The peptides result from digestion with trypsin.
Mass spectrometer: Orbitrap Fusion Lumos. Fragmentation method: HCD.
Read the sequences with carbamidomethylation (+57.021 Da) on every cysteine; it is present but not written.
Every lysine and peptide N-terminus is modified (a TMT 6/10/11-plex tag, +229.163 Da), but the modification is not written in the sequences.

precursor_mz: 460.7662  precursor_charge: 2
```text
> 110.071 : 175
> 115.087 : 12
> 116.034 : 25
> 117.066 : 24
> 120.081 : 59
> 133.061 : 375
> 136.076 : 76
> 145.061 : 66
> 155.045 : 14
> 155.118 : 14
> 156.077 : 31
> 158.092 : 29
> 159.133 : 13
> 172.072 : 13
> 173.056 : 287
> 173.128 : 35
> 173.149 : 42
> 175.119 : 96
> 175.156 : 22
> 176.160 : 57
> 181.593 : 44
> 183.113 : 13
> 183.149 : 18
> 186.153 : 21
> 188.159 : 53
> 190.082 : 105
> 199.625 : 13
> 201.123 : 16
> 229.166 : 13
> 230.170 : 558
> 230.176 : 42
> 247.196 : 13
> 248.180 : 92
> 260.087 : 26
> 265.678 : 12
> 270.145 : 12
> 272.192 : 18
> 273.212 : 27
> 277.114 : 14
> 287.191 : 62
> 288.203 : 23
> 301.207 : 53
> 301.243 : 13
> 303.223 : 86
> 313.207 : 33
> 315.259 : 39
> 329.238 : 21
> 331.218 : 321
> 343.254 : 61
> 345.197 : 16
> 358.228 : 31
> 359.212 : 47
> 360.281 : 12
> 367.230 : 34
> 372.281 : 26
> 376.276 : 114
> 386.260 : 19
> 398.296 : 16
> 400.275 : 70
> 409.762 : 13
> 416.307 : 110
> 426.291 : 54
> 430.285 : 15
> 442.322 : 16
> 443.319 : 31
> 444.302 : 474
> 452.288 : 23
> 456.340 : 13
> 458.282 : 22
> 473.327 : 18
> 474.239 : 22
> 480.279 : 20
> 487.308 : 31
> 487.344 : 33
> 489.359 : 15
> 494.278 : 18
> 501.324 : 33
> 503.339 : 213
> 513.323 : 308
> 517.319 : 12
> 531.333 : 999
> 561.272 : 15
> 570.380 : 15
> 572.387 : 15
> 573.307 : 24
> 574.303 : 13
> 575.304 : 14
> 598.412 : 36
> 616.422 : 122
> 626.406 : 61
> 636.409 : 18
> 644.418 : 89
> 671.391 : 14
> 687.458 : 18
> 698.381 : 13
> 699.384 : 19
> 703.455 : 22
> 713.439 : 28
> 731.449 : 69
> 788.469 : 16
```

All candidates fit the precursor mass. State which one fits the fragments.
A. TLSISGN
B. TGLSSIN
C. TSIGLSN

Chosen: A (TLSISGN). The counts of b and y ions that match are 9 for A, 4 for B and 4 for C.

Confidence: firm, 98%
Marked peaks:
116.034 → y1-NH3+
117.066 → int SG-CO
133.061 → y1+
145.061 → int SG
172.072 → y2-H2O+
173.056 → y2-NH3+
173.128 → int LS-CO
183.113 → int LS-H2O
190.082 → y2+
201.123 → int LS
230.170 → intact tag
260.087 → y3-NH3+
277.114 → y3+
303.223 → a1+
331.218 → b1+
416.307 → a2+
426.291 → b2-H2O+
444.302 → b2+
503.339 → a3+
513.323 → b3-H2O+
531.333 → b3+
616.422 → a4+
626.406 → b4-H2O+
644.418 → b4+
703.455 → a5+
713.439 → b5-H2O+
731.449 → b5+
788.469 → b6+